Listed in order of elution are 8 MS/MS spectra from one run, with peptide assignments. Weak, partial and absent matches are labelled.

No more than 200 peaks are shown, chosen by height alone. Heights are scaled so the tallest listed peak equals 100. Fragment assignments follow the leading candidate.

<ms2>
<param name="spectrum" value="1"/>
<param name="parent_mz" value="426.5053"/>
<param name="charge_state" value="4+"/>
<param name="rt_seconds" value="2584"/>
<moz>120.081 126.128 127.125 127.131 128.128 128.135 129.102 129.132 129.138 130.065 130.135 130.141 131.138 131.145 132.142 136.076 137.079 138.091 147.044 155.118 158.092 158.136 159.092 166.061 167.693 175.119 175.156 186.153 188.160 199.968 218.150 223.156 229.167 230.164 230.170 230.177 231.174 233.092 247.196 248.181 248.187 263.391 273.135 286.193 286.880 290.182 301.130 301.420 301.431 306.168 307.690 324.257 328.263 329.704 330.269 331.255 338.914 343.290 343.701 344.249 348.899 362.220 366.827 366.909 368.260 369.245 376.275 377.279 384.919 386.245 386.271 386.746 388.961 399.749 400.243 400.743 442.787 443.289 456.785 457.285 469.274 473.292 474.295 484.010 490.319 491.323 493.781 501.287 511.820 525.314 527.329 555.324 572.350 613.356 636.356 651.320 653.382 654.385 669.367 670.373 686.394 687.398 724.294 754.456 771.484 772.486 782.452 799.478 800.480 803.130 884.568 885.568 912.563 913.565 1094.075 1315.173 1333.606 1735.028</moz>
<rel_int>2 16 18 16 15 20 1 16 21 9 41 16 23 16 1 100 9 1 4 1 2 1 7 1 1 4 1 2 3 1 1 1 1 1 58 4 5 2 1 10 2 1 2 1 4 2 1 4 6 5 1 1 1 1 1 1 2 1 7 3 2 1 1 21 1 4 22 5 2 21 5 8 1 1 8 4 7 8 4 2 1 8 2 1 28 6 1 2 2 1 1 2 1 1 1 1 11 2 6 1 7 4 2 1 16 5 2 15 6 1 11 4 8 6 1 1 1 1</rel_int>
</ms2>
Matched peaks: 376.275 = y(1) +K[TMT6plex], 490.319 = y(2) +N, 653.382 = y(3) +Y, 386.271 = b(1) +[TMT6plex]-R, 572.350 = b(2) +W, 686.394 = b(3) +N, 343.701 = b(3)²⁺, 799.478 = b(4) +L, 400.243 = b(4)²⁺, 912.563 = b(5) +I, 456.785 = b(5)²⁺, 525.314 = b(6)²⁺ +H, 473.292 = y(2)-NH3, 636.356 = y(3)-NH3, 555.324 = b(2)-NH3, 669.367 = b(3)-NH3, 782.452 = b(4)-NH3, 771.484 = a(4), 884.568 = a(5), 273.135 = internal-WN-CO, 301.130 = internal-WN, 136.076 = Y immonium, 159.092 = W immonium, 230.170 = intact tag, 126.128 = reporter ion, 127.125 = reporter ion, 127.131 = reporter ion, 128.128 = reporter ion, 128.135 = reporter ion, 129.132 = reporter ion, 129.138 = reporter ion, 130.135 = reporter ion, 130.141 = reporter ion, 131.138 = reporter ion, 131.145 = reporter ion, 132.142 = reporter ion+i, 137.079 = Y immonium+i, 231.174 = intact tag+i, 377.279 = y(1)+i, 400.743 = b(4)²⁺+i, 457.285 = b(5)²⁺+i, 474.295 = y(2)-NH3+i, 491.323 = y(2)+i, 654.385 = y(3)+i, 670.373 = b(3)-NH3+i, 687.398 = b(3)+i, 772.486 = a(4)+i, 800.480 = b(4)+i, 885.568 = a(5)+i, 913.565 = b(5)+i
Possible identities:
- [TMT6plex]-RWNLIHYNK[TMT6plex] isolated at M+1 99%
Mods: a TMT 6/10/11-plex tag on the N-terminus and a TMT 6/10/11-plex tag on K9
Theoretical neutral mass: 1700.9880 Da
Bond coverage: 8 of 8
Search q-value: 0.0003
Order taken from the database: none

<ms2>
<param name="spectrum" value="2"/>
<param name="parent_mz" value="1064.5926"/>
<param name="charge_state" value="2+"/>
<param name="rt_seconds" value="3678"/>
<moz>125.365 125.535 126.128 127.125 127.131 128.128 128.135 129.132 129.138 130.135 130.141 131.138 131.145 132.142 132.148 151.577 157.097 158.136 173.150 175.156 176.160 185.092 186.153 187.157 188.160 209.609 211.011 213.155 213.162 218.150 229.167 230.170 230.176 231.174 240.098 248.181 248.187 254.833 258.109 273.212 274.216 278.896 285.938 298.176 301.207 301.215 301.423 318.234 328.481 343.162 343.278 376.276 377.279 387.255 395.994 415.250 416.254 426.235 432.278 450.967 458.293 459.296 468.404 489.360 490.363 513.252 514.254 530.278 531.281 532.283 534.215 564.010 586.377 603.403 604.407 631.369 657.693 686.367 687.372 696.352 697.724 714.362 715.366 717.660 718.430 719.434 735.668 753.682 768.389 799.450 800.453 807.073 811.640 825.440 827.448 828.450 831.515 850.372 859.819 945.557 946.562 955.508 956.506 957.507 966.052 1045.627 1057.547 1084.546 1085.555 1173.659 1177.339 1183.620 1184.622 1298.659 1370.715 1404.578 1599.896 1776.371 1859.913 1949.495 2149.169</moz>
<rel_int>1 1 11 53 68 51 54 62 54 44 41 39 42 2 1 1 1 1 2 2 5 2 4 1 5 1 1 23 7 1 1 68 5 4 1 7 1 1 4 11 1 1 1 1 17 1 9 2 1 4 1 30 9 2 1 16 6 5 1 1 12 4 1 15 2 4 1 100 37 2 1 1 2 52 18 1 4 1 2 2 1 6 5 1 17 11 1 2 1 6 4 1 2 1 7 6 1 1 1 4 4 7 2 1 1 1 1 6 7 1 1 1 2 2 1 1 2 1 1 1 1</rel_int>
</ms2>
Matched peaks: 376.276 = y(1) +K[TMT6plex], 489.360 = y(2) +I, 603.403 = y(3) +N, 718.430 = y(4) +N[Deamidated], 831.515 = y(5) +L, 945.557 = y(6) +N, 1173.659 = y(8) +EV, 301.207 = b(1) +[TMT6plex]-A, 415.250 = b(2) +N, 530.278 = b(3) +D, 714.362 = b(5) +PS, 827.448 = b(6) +L, 955.508 = b(7) +Q, 1084.546 = b(8) +E, 1183.620 = b(9) +V, 586.377 = y(3)-NH3, 513.252 = b(3)-NH3, 696.352 = b(5)-H2O, 273.212 = a(1), 387.255 = a(2), 686.367 = a(5), 799.450 = a(6), 157.097 = internal-PS-CO, 185.092 = internal-PS, 240.098 = internal-QE-H2O, 258.109 = internal-QE, 298.176 = internal-PSL, 343.162 = internal-EVN, 426.235 = internal-PSLQ, 230.170 = intact tag, 126.128 = reporter ion, 127.125 = reporter ion, 127.131 = reporter ion, 128.128 = reporter ion, 128.135 = reporter ion, 129.132 = reporter ion, 129.138 = reporter ion, 130.135 = reporter ion, 130.141 = reporter ion, 131.138 = reporter ion, 131.145 = reporter ion, 132.142 = reporter ion+i, 132.148 = reporter ion+i, 231.174 = intact tag+i, 274.216 = a(1)+i, 377.279 = y(1)+i, 416.254 = b(2)+i, 490.363 = y(2)+i, 514.254 = b(3)-NH3+i, 531.281 = b(3)+i, 532.283 = b(3)+2i, 604.407 = y(3)+i, 715.366 = b(5)+i, 719.434 = y(4)+i, 800.453 = a(6)+i, 828.450 = b(6)+i, 946.562 = y(6)+i, 956.506 = b(7)+i, 957.507 = b(7)+2i, 1085.555 = b(8)+i, 1184.622 = b(9)+i
Possible identities:
- [TMT6plex]-ANDPSLQEVNLN[Deamidated]NIK[TMT6plex] 99%
Mods: a TMT 6/10/11-plex tag on the N-terminus, deamidation on N12 and a TMT 6/10/11-plex tag on K15
Theoretical neutral mass: 2127.1577 Da
Bond coverage: 13 of 14
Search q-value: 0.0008
Order taken from the database: P4-S5

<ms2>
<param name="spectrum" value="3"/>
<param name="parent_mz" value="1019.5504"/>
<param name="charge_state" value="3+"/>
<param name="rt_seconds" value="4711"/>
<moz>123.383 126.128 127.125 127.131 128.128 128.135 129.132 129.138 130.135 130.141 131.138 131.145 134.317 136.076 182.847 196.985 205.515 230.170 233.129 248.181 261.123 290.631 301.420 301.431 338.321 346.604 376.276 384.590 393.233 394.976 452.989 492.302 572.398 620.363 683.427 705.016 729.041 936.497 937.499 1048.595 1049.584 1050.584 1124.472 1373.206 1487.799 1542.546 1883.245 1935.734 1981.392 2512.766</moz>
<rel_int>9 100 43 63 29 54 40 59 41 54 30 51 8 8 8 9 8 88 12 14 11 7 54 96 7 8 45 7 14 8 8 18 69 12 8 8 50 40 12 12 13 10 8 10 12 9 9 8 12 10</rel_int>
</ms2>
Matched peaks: 376.276 = y(1) +K[TMT6plex], 572.398 = y(3) +PV, 1048.595 = y(7), 393.233 = b(1) +[TMT6plex]-Y, 492.302 = b(2) +V, 620.363 = b(4) +GA, 936.497 = b(7) +TTN, 1049.584 = b(8) +I, 683.427 = y(4)-NH3, 136.076 = Y immonium, 230.170 = intact tag, 126.128 = reporter ion, 127.125 = reporter ion, 127.131 = reporter ion, 128.128 = reporter ion, 128.135 = reporter ion, 129.132 = reporter ion, 129.138 = reporter ion, 130.135 = reporter ion, 130.141 = reporter ion, 131.138 = reporter ion, 131.145 = reporter ion, 937.499 = b(7)+i, 1050.584 = b(8)+i
Possible identities:
- [TMT6plex]-YVGATTNIHPYLSTM[Oxidation]INYAQPVK[TMT6plex] isolated at M+1 65%
- [TMT6plex]-YVGATTNIHP[Oxidation]YLSTMINYAQPVK[TMT6plex] isolated at M+1 20%

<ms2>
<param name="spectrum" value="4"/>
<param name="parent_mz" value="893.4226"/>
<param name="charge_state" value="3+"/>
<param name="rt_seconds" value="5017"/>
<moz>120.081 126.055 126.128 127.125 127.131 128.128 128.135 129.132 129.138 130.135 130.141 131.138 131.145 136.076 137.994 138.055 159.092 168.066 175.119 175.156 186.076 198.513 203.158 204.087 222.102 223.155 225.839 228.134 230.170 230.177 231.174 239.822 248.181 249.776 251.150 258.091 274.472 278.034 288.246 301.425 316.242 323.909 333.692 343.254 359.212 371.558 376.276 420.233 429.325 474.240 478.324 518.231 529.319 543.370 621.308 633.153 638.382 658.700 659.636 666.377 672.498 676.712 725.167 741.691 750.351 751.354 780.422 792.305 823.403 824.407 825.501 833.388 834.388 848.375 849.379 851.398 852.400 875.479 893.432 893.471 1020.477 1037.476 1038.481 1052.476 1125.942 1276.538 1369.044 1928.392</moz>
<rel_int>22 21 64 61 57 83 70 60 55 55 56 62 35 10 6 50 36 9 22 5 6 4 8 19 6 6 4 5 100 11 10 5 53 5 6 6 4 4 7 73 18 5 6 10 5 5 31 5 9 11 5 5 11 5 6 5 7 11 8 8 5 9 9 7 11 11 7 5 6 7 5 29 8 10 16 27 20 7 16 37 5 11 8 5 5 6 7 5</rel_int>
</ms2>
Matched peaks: 175.119 = y(1) +R, 848.375 = y(7), 1276.538 = y(11), 359.212 = b(1) +[TMT6plex]-E, 474.240 = b(2) +D, 621.308 = b(3) +F, 750.351 = b(4) +E, 851.398 = b(5) +T, 1037.476 = b(6) +W, 833.388 = b(5)-H2O, 823.403 = a(5), 120.081 = F immonium, 159.092 = W immonium, 230.170 = intact tag, 126.128 = reporter ion, 127.125 = reporter ion, 127.131 = reporter ion, 128.128 = reporter ion, 128.135 = reporter ion, 129.132 = reporter ion, 129.138 = reporter ion, 130.135 = reporter ion, 130.141 = reporter ion, 131.138 = reporter ion, 131.145 = reporter ion, 231.174 = intact tag+i, 751.354 = b(4)+i, 824.407 = a(5)+i, 834.388 = b(5)-H2O+i, 849.379 = y(7)+i, 852.400 = b(5)+i, 1038.481 = b(6)+i
Possible identities:
- [TMT6plex]-EDFETWHLLNQGEPC[Carbamidomethyl]VMGER isolated at M+2 90%
Mods: a TMT 6/10/11-plex tag on the N-terminus and carbamidomethylation on C15
Theoretical neutral mass: 2675.2311 Da
Bond coverage: 9 of 19
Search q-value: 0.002
Order taken from the database: H7-L9, N10-E13, P14-E19

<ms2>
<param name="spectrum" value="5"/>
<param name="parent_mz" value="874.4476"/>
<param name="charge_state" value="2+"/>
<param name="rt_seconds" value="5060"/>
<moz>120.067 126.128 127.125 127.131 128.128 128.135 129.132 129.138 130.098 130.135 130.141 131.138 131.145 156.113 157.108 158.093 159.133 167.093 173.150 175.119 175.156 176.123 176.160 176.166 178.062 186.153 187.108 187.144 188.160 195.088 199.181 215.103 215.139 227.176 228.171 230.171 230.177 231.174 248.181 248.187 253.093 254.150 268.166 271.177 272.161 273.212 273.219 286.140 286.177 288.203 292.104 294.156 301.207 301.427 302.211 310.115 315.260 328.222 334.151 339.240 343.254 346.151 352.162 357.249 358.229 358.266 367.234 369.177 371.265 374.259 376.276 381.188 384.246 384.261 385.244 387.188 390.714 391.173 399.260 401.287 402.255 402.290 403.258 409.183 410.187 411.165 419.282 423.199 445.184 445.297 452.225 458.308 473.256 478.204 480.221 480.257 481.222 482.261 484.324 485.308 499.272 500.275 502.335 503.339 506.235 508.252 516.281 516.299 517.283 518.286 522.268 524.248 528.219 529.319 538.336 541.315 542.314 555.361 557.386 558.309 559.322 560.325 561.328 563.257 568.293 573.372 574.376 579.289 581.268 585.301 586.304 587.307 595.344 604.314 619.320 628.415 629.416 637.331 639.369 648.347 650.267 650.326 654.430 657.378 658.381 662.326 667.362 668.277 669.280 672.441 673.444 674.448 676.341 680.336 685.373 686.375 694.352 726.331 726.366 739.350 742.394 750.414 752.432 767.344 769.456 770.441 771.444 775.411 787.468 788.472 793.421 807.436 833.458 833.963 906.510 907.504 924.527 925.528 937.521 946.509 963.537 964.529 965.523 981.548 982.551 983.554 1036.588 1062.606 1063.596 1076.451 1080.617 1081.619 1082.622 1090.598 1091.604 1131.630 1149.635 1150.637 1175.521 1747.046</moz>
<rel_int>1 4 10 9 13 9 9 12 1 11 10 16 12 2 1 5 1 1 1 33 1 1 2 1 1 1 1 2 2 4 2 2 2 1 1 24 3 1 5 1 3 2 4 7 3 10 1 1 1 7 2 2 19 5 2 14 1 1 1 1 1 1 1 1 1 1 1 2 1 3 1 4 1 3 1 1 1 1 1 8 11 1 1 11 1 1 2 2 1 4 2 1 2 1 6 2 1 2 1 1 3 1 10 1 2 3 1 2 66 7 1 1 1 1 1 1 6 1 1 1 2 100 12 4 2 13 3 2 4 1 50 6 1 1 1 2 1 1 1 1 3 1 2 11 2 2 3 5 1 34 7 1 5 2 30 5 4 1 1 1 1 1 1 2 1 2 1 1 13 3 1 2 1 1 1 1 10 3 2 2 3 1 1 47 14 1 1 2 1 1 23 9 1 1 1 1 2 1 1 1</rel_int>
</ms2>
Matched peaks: 175.119 = y(1) +R, 288.203 = y(2) +L, 401.287 = y(3) +L, 502.335 = y(4) +T, 573.372 = y(5) +A, 672.441 = y(6) +V, 787.468 = y(7) +D, 924.527 = y(8) +H, 981.548 = y(9) +G, 1080.617 = y(10) +V, 301.207 = b(1) +[TMT6plex]-A, 402.255 = b(2) +T, 517.283 = b(3) +D, 668.277 = b(4) +C[Trioxidation], 767.344 = b(5) +V, 1076.451 = b(8) +GHD, 1175.521 = b(9) +V, 157.108 = y(1)-H2O, 158.093 = y(1)-NH3, 271.177 = y(2)-NH3, 384.261 = y(3)-NH3, 484.324 = y(4)-H2O, 485.308 = y(4)-NH3, 555.361 = y(5)-H2O, 654.430 = y(6)-H2O, 769.456 = y(7)-H2O, 770.441 = y(7)-NH3, 906.510 = y(8)-H2O, 963.537 = y(9)-H2O, 1062.606 = y(10)-H2O, 1063.596 = y(10)-NH3, 384.246 = b(2)-H2O, 499.272 = b(3)-H2O, 650.267 = b(4)-H2O, 273.212 = a(1), 374.259 = a(2), 739.350 = a(5), 167.093 = internal-GH-CO, 187.108 = internal-DV-CO, 187.144 = internal-TL-CO, 195.088 = internal-GH, 199.181 = internal-LL-CO, 215.103 = internal-DV, 215.139 = internal-TL, 227.176 = internal-LL, 253.093 = internal-HD, 254.150 = internal-VAT-H2O, 268.166 = internal-ATL-H2O, 272.161 = internal-VAT, 286.140 = internal-DVA, 286.177 = internal-ATL, 294.156 = internal-VGH, 310.115 = internal-GHD, 328.222 = internal-TLL, 352.162 = internal-HDV, 385.244 = internal-VATL, 387.188 = internal-DVAT, 399.260 = internal-ATLL, 409.183 = internal-VGHD, 423.199 = internal-HDVA, 230.171 = intact tag, 126.128 = reporter ion, 127.125 = reporter ion, 127.131 = reporter ion, 128.128 = reporter ion, 128.135 = reporter ion, 129.132 = reporter ion, 129.138 = reporter ion, 130.135 = reporter ion, 130.141 = reporter ion, 131.138 = reporter ion, 131.145 = reporter ion, 176.123 = y(1)+i, 231.174 = intact tag+i, 302.211 = b(1)+i, 402.290 = y(3)+i, 403.258 = b(2)+i, 410.187 = internal-VGHD+i, 500.275 = b(3)-H2O+i, 503.339 = y(4)+i, 518.286 = b(3)+i, 574.376 = y(5)+i, 669.280 = b(4)+i, 673.444 = y(6)+i, 674.448 = y(6)+2i, 771.444 = y(7)-NH3+i, 788.472 = y(7)+i, 925.528 = y(8)+i, 982.551 = y(9)+i, 983.554 = y(9)+2i, 1081.619 = y(10)+i, 1082.622 = y(10)+2i
Possible identities:
- [TMT6plex]-ATDC[Trioxidation]VGHDVATLLR 90%
Mods: a TMT 6/10/11-plex tag on the N-terminus and trioxidation on C4
Theoretical neutral mass: 1746.8773 Da
Bond coverage: 13 of 13
Order taken from the database: none

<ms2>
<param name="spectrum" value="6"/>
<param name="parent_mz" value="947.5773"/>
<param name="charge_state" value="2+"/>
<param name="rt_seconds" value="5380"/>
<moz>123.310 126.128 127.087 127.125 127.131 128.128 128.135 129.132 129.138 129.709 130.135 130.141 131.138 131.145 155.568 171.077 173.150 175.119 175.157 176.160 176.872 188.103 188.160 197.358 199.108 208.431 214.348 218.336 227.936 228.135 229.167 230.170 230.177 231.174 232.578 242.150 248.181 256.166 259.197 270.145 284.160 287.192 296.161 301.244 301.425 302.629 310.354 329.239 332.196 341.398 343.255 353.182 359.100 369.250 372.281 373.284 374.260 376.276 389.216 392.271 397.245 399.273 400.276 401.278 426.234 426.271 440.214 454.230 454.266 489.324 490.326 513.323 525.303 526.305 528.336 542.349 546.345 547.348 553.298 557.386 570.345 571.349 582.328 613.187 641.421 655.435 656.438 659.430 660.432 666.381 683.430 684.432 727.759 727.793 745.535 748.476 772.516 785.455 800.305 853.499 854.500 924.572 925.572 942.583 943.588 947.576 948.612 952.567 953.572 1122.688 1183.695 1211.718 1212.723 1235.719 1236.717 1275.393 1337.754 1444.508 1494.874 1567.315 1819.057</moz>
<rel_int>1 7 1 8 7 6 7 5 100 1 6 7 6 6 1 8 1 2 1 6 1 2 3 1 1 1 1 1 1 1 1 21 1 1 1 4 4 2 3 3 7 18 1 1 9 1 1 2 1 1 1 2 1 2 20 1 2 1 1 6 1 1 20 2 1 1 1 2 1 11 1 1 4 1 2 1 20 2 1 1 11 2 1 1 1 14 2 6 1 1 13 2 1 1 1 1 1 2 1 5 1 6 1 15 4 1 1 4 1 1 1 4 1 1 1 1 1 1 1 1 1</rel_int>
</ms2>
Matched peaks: 376.276 = y(1) +K[TMT6plex], 489.324 = y(2) +P[Oxidation], 546.345 = y(3) +G, 659.430 = y(4) +L, 772.516 = y(5) +L, 942.583 = y(7) +P[Oxidation]G, 1211.718 = y(10) +P[Oxidation]GV, 1494.874 = y(13) +P[Oxidation]GL, 287.192 = b(1) +[TMT6plex]-G, 400.276 = b(2) +L, 513.323 = b(3) +P[Oxidation], 570.345 = b(4) +G, 683.430 = b(5) +L, 853.499 = b(7) +P[Oxidation]G, 952.567 = b(8) +V, 1235.719 = b(11) +P[Oxidation]GL, 528.336 = y(3)-H2O, 641.421 = y(4)-H2O, 259.197 = a(1), 372.281 = a(2), 542.349 = a(4), 655.435 = a(5), 924.572 = a(8), 947.576 = parent²⁺, 171.077 = internal-P[Oxidation]G, 270.145 = internal-P[Oxidation]GV, 284.160 = internal-LP[Oxidation]G, 397.245 = internal-LP[Oxidation]GL, 440.214 = internal-P[Oxidation]GVP[Oxidation]G, 454.230 = internal-P[Oxidation]GLP[Oxidation]G, 454.266 = internal-P[Oxidation]GLLG, 553.298 = internal-P[Oxidation]GLP[Oxidation]GV, 230.170 = intact tag, 126.128 = reporter ion, 127.125 = reporter ion, 127.131 = reporter ion, 128.128 = reporter ion, 128.135 = reporter ion, 129.132 = reporter ion, 129.138 = reporter ion, 130.135 = reporter ion, 130.141 = reporter ion, 131.138 = reporter ion, 131.145 = reporter ion, 231.174 = intact tag+i, 373.284 = a(2)+i, 401.278 = b(2)+i, 490.326 = y(2)+i, 547.348 = y(3)+i, 571.349 = b(4)+i, 656.438 = a(5)+i, 660.432 = y(4)+i, 684.432 = b(5)+i, 854.500 = b(7)+i, 925.572 = a(8)+i, 943.588 = y(7)+i, 953.572 = b(8)+i, 1212.723 = y(10)+i, 1236.717 = b(11)+i
Possible identities:
- [TMT6plex]-GLP[Oxidation]GLP[Oxidation]GVP[Oxidation]GLLGP[Oxidation]K[TMT6plex] 75%

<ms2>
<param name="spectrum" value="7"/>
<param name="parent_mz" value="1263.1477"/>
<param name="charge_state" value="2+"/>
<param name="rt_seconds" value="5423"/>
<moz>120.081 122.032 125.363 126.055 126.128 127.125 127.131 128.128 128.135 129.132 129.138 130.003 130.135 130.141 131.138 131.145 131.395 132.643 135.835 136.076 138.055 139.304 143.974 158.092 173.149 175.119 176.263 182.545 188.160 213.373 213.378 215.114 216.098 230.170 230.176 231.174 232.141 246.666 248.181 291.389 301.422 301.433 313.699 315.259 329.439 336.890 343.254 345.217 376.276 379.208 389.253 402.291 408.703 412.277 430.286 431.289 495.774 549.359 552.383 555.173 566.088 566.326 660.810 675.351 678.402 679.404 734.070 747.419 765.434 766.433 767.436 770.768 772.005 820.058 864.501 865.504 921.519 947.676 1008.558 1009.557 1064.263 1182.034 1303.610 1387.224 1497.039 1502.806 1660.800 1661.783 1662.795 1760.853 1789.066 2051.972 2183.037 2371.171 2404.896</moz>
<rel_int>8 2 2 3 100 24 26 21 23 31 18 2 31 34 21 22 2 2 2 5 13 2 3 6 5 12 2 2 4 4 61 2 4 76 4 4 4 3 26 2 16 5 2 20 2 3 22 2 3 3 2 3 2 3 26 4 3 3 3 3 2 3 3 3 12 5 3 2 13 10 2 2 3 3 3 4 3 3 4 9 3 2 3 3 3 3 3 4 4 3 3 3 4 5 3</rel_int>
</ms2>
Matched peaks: 175.119 = y(1) +R, 232.141 = y(2) +G, 379.208 = y(3) +F, 1661.783 = y(16), 1760.853 = y(17) +V, 2183.037 = y(21), 343.254 = b(1) +[TMT6plex]-L, 430.286 = b(2) +S, 678.402 = b(4) +FT, 765.434 = b(5) +S, 864.501 = b(6) +V, 921.519 = b(7) +G, 1008.558 = b(8) +S, 158.092 = y(1)-NH3, 215.114 = y(2)-NH3, 675.351 = y(6)-H2O, 412.277 = b(2)-H2O, 747.419 = b(5)-H2O, 315.259 = a(1), 402.291 = a(2), 549.359 = a(3), 120.081 = F immonium, 136.076 = Y immonium, 230.170 = intact tag, 126.128 = reporter ion, 127.125 = reporter ion, 127.131 = reporter ion, 128.128 = reporter ion, 128.135 = reporter ion, 129.132 = reporter ion, 129.138 = reporter ion, 130.135 = reporter ion, 130.141 = reporter ion, 131.138 = reporter ion, 131.145 = reporter ion, 231.174 = intact tag+i, 431.289 = b(2)+i, 679.404 = b(4)+i, 766.433 = b(5)+i, 767.436 = b(5)+2i, 1662.795 = y(16)+i
Possible identities:
- [TMT6plex]-LSFTSVGSITSGYSQ[Deamidated]SSQVFGR 50%
- [TMT6plex]-LSFTSVGSITSGYSQSSQ[Deamidated]VFGR 40%

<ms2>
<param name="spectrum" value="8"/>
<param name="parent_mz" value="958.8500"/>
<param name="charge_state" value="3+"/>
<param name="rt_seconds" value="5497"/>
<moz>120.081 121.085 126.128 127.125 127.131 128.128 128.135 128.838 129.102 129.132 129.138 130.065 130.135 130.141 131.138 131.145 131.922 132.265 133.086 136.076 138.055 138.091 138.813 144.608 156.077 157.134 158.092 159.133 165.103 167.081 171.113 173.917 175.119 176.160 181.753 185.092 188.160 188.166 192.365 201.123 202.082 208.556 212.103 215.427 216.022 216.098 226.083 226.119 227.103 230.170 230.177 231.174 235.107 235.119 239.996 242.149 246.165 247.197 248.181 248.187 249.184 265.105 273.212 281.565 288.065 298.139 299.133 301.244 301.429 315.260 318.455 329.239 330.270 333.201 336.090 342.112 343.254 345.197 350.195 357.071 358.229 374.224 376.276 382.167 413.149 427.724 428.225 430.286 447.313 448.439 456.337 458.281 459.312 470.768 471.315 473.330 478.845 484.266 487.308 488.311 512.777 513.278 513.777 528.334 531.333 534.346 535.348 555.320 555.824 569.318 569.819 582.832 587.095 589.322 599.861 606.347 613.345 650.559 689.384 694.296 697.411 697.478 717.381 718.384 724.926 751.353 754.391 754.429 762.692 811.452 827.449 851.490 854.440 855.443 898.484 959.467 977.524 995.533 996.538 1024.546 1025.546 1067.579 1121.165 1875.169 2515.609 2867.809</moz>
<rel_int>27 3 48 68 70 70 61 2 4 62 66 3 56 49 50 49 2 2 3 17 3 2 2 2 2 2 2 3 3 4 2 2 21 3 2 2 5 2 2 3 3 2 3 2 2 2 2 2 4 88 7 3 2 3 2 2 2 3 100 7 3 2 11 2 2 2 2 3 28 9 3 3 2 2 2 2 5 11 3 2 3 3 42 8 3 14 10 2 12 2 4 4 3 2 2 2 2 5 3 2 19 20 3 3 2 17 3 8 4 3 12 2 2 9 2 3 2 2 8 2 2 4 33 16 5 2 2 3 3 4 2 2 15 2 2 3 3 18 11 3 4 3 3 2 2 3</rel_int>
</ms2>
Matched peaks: 376.276 = y(1) +K[TMT6plex], 447.313 = y(2) +A, 534.346 = y(3) +S, 697.411 = y(4) +Y, 754.429 = y(5) +G, 811.452 = y(6) +G, 898.484 = y(7) +S, 995.533 = y(8) +P, 345.197 = b(1) +[TMT6plex]-D, 458.281 = b(2) +I, 589.322 = b(3) +M, 717.381 = b(4) +Q, 854.440 = b(5) +H, 427.724 = b(5)²⁺, 484.266 = b(6)²⁺ +L, 1024.546 = b(7) +G, 512.777 = b(7)²⁺, 569.318 = b(8)²⁺ +L, 977.524 = y(8)-H2O, 430.286 = a(2), 689.384 = a(4), 202.082 = internal-SGG, 299.133 = internal-PSGG, 136.076 = Y immonium, 230.170 = intact tag, 126.128 = reporter ion, 127.125 = reporter ion, 127.131 = reporter ion, 128.128 = reporter ion, 128.135 = reporter ion, 129.132 = reporter ion, 129.138 = reporter ion, 130.135 = reporter ion, 130.141 = reporter ion, 131.138 = reporter ion, 131.145 = reporter ion, 231.174 = intact tag+i, 428.225 = b(5)²⁺+i, 513.278 = b(7)²⁺+i, 513.777 = b(7)²⁺+2i, 535.348 = y(3)+i, 569.819 = b(8)²⁺+i, 718.384 = b(4)+i, 855.443 = b(5)+i, 996.538 = y(8)+i, 1025.546 = b(7)+i
Possible identities:
- [TMT6plex]-DIMQHLGLILSNENAPSGGYSAK[TMT6plex] isolated at M+1 95%
Mods: a TMT 6/10/11-plex tag on the N-terminus and a TMT 6/10/11-plex tag on K23
Theoretical neutral mass: 2872.5159 Da
Bond coverage: 16 of 22
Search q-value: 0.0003
Order taken from the database: I9-A15

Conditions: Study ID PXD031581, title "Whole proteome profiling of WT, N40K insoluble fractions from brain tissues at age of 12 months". The sample derives from Mus musculus. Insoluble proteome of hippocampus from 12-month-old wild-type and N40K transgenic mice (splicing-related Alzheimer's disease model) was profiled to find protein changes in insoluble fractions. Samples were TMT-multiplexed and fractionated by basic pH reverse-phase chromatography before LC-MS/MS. Sample conditions: run type: fraction series; material: hippocampus; time: 12 months of age; extract: RIPA-insoluble fraction (8 M urea, 2% SDS); tmt mix: wild type and N40K transgenic; fraction: 33. Protease: trypsin. MS/MS on Q Exactive HF, fragmentation by HCD.